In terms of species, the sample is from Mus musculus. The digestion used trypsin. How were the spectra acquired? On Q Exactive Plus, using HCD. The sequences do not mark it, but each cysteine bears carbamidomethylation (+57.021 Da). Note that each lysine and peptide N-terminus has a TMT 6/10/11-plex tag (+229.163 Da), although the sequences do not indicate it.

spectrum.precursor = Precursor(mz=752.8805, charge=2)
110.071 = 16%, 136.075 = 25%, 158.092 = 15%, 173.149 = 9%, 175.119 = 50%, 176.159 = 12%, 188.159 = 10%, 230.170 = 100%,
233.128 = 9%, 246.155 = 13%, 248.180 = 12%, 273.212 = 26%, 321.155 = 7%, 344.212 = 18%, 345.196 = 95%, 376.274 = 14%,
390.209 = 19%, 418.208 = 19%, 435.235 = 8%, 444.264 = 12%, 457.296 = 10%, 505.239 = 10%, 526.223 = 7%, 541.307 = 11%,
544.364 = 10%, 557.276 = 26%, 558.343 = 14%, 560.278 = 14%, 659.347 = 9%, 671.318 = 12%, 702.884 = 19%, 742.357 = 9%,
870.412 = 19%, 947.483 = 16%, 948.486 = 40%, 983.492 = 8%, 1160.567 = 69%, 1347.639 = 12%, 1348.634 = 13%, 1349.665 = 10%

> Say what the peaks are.
175.12 [y1] | 435.24 [y3] | 948.49 [y8] | 1160.57 [y10] | 345.20 [b1] | 557.28 [b3] | 671.32 [b4] | 742.36 [b5] | 870.41 [b6] | 983.49 [b7] | 158.09 [y1-NH3] | 321.16 [y2-NH3] | 418.21 [y3-NH3] | 505.24 [y4-NH3] | 526.22 [int PDNAQ] | 136.08 [Y immonium] | 230.17 [intact tag]

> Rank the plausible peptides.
{"DPDNAQISPYR": "high, 99%"}

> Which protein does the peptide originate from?
Caspase-8 (Casp8, O89110), residues 92 to 102.

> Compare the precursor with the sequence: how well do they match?
Compared with the calculated m/z (752.8833), the error amounts to -3.7 ppm.

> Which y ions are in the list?
y1, y3, y8 and y10.

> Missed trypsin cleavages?
None.